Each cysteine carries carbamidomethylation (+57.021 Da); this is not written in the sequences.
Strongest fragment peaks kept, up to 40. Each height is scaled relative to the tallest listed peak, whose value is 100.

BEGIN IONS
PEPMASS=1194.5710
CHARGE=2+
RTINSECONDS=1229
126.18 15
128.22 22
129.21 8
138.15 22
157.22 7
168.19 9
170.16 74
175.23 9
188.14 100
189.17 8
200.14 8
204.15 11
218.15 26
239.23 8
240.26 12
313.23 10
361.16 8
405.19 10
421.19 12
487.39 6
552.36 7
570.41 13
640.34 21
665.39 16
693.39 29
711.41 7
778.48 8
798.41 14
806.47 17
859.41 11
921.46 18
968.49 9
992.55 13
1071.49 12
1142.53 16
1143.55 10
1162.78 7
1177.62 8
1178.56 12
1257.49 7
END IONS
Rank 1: AIQKELGEM(ox)DDAPDENEALKR, highly likely
Calculated monoisotopic mass: 2387.1275 Da
Backbone bonds with an ion: 8 of 20
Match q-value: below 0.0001
Source protein: Lon protease (lon, P0A9M0)
Taxon: Escherichia coli
Observed mass: 2387.127 Da
Residues the ladder does not order: A1-Q3, K4-E5, L6-D10, P13-D14, E15-E17, A18-K20
Interpreted peaks:
| m/z | ion |
|---|---|
| 175.23 | y1 |
| 313.23 | b3 |
| 487.39 | y4 |
| 552.36 | b5-H2O |
| 570.41 | b5 |
| 665.39 | b6-H2O |
| 859.41 | y7 |
| 1071.49 | y9 |
| 1142.53 | y10 |
| 1143.55 | y10+i |
| 1257.49 | y11 |

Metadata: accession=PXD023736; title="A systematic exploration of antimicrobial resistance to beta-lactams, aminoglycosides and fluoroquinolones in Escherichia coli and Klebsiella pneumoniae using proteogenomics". The specimen is from Escherichia coli. Conditions of this sample: material: cell pellet; medium: Mueller-Hinton II broth; time: overnight culture. Peptides were generated by digestion with trypsin. Spectra were acquired by HCD fragmentation; the instrument was Orbitrap Fusion Lumos. Expect fragment mass errors of up to 0.5 m/z.